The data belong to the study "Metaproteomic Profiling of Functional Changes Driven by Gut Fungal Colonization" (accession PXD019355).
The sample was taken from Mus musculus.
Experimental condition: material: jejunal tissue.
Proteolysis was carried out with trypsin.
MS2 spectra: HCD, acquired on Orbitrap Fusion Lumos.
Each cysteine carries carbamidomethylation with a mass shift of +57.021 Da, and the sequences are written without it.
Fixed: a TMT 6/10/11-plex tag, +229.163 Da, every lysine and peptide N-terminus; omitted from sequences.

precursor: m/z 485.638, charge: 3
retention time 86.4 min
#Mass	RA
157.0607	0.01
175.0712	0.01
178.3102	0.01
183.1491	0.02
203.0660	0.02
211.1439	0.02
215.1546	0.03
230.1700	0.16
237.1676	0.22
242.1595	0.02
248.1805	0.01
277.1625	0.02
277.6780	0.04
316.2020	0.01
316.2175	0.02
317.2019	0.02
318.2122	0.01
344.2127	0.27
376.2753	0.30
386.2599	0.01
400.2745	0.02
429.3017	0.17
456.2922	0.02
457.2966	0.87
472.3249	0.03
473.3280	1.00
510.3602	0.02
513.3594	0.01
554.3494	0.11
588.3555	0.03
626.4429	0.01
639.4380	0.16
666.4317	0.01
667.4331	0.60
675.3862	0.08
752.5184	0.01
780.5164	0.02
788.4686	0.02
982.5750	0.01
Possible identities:
1) NIPLISDPK	secure
Elemental formula: C61[13C]8H117N13[15N]2O18; Calculated monoisotopic mass: 1453.8910 Da; Share of listed intensity explained: 93%; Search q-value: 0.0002; Protein: Peroxiredoxin-1 (Prdx1, P35700); Organism: Mus musculus; Cleavage: one end was not made by the enzyme
Ions assigned:
* 175.07 = int(SD-CO)
* 183.15 = int(IP-CO)
* 203.07 = int(SD)
* 211.14 = int(IP)
* 230.17 = intact tag
* 237.17 = y2++
* 316.22 = a1+
* 344.21 = b1+
* 376.28 = y1+
* 429.30 = a2+
* 457.30 = b2+
* 473.33 = y2+
* 554.35 = b3+
* 588.36 = y3+
* 639.44 = a4+
* 667.43 = b4+
* 675.39 = y4+
* 752.52 = a5+
* 780.52 = b5+
* 788.47 = y5+
* 982.58 = b7+